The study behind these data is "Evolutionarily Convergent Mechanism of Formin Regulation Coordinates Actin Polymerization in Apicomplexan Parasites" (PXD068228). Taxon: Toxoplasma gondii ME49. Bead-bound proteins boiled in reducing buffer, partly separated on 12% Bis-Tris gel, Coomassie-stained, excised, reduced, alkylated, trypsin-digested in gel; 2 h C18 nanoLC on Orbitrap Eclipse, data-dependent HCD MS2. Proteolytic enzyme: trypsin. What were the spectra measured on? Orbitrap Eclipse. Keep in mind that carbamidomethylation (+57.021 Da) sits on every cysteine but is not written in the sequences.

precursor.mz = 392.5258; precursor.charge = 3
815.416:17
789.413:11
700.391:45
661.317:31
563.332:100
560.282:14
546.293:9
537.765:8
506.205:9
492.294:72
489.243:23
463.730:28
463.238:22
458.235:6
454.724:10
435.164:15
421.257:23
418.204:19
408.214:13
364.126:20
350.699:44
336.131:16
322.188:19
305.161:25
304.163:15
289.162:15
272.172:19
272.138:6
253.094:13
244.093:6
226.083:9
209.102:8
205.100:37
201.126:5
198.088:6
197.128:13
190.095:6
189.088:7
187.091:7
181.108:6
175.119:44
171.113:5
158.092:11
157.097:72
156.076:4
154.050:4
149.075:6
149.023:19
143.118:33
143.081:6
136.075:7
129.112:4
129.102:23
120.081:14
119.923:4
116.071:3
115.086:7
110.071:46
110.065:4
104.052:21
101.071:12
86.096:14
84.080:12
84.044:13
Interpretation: TMQDHAAVFR, near certain
Modified residues: none
Molecular formula: C50H78N16O15S
Precursor error: +0.2 ppm
Explained intensity: 60%
Bond coverage: 8 of 9
Taxon: Toxoplasma gondii
Precursor neutral mass: 1174.556 Da
Fragment ions:
815.416:17 y7+
789.413:11 unknown
700.391:45 y6+
661.317:31 unknown
563.332:100 y5+
560.282:14 unknown
546.293:9 unknown
537.765:8 y9++
506.205:9 unknown
492.294:72 y4+
489.243:23 unknown
463.730:28 y8-NH3++
463.238:22 y8-H2O++
458.235:6 unknown
454.724:10 unknown
435.164:15 unknown
421.257:23 y3+
418.204:19 unknown
408.214:13 y7++
364.126:20 unknown
350.699:44 y6++
336.131:16 unknown
322.188:19 y2+
305.161:25 y2-NH3+
304.163:15 unknown
289.162:15 unknown
272.172:19 unknown
272.138:6 unknown
253.094:13 internal DH
244.093:6 internal QD
226.083:9 unknown
209.102:8 internal HA
205.100:37 a2+
201.126:5 unknown
198.088:6 unknown
197.128:13 unknown
190.095:6 unknown
189.088:7 unknown
187.091:7 unknown
181.108:6 internal HA-CO
175.119:44 y1+
171.113:5 internal AV
158.092:11 y1-NH3+
157.097:72 unknown
156.076:4 unknown
154.050:4 unknown
149.075:6 unknown
149.023:19 unknown
143.118:33 internal AV-CO
143.081:6 internal AA
136.075:7 unknown
129.112:4 unknown
129.102:23 unknown
120.081:14 imm. F
119.923:4 unknown
116.071:3 unknown
115.086:7 internal AA-CO
110.071:46 imm. H
110.065:4 unknown
104.052:21 imm. M
101.071:12 imm. Q
86.096:14 unknown
84.080:12 unknown
84.044:13 imm. Q-NH3